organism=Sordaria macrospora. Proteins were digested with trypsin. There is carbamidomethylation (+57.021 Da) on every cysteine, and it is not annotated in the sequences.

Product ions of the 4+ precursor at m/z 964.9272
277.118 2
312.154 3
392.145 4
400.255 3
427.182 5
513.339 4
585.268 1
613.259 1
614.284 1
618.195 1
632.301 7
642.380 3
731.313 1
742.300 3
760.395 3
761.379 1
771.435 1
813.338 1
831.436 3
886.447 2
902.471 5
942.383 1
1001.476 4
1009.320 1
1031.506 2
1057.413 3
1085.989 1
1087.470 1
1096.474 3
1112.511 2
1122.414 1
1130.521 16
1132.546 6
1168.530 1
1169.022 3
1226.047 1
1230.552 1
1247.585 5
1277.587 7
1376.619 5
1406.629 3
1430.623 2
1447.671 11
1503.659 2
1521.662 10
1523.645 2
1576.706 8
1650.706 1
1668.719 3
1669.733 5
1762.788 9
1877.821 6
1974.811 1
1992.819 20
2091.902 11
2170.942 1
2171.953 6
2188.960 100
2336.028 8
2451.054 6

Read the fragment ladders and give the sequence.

Taking the precursor at m/z 964.9272 with its charge of 4+, we get a neutral mass of 3855.680 Da.

The y ions, taken from the C-terminus, build up from water plus a proton (19.018):
y? 632.301: +613.283 = an unassigned stretch
y? 760.395: +128.094 = K
y? 831.436: +71.041 = A
y? 902.471: +71.035 = A
y? 1031.506: +129.035 = E
y? 1132.546: +101.040 = T
y? 1247.585: +115.039 = D
y? 1376.619: +129.034 = E
y? 1447.671: +71.052 = A
y? 1576.706: +129.035 = E
y? 1762.788: +186.082 = W
y? 1877.821: +115.033 = D
y? 2091.902: +214.081 = possibly D + V (order not shown)
y? 2188.960: +97.058 = P
y? 2336.028: +147.068 = F
y? 2451.054: +115.026 = D
From the last y ion up to MH+: 1405.63 = an unassigned stretch

b series, read from the N-terminus, beginning at a proton (1.007):
b? 400.255: +399.248 = an unassigned stretch
b? 513.339: +113.084 = L/I
b? 642.380: +129.041 = E
b? 771.435: +129.055 = E
b? 886.447: +115.012 = D
b? 1001.476: +115.029 = D
b? 1130.521: +129.045 = E
b? 1277.587: +147.066 = F
b? 1406.629: +129.042 = E
b? 1521.662: +115.033 = D
b? 1668.719: +147.057 = F

Partial sequence: <399.248>LEEDDEFEDFP<214.081>DWEAEDTEAAK<613.283>. Each L may be isoleucine.

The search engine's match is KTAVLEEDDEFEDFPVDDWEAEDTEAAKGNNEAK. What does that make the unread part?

399.248 Da is KTAV, whose residues add up to 399.248.
214.081 Da is VD, whose residues add up to 214.095.
613.283 Da is GNNEAK, whose residues add up to 613.282.
The whole peptide comes to 3855.676 Da, against 3855.680 measured.

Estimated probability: 0.99
Peak identities:
2188.96  y20
1992.82  y18
1130.52  b10
1447.67  y14
2091.90  y19
1521.66  b13
1762.79  y16
1576.71  y15
2336.03  y21
1277.59  b11
632.30  y6
2451.05  y22
1877.82  y17
1132.55  y11
2171.95  y20-NH3
1669.73  b14 13C
1247.59  y12
427.18  internal-PVDD
1376.62  y13
902.47  y9
1001.48  b9
392.15  internal-DEF
513.34  b5
1169.02  y21++ 13C
831.44  y8
400.26  b4
1406.63  b12
642.38  b6
742.30  internal-PVDDWE
1668.72  b14
312.15  internal-PVD
760.40  y7
277.12  internal-EF
886.45  b8
1031.51  y10
1112.51  b10-H2O
1430.62  y14-NH3
1503.66  b13-H2O
1974.81  y18-H2O
1168.53  y21++
613.26  internal-PVDDW
2170.94  y20-H2O
614.28  y6-H2O
1230.55  y12-NH3
1226.05  y22++
771.44  b7
1085.99  y20-H2O++
1650.71  b14-H2O